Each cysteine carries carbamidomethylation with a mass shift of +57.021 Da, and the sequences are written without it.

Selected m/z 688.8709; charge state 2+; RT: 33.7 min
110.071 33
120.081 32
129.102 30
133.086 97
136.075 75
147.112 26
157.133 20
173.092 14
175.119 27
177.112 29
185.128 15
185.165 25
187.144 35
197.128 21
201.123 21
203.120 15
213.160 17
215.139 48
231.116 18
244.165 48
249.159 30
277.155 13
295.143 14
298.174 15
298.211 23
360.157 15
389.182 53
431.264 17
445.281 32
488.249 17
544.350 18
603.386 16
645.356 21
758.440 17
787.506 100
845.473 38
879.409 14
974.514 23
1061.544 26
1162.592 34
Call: LTTSESIEVLER (almost certain)
Chemical formula: C58H101N15O23 | Residues whose order the peaks leave open: L1-T2, E8-E11
Identified fragments: y1 (175.119) | a2 (187.144) | b2-H2O (197.128) | b2 (215.139) | b3-H2O (298.174) | y5 (645.356) | y6 (758.440) | y7 (845.473) | y8 (974.514) | y9 (1061.544) | y10 (1162.592)

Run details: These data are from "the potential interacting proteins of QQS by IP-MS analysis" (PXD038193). The sample was prepared from Arabidopsis thaliana. The sample: material: anthers; time: flower stage 12-15; genotype: QQS overexpression (35S:QQS-GFP); extract: anti-GFP immunoprecipitation. Digest: trypsin. For these measurements the instrument was LTQ and fragmentation was done by HCD.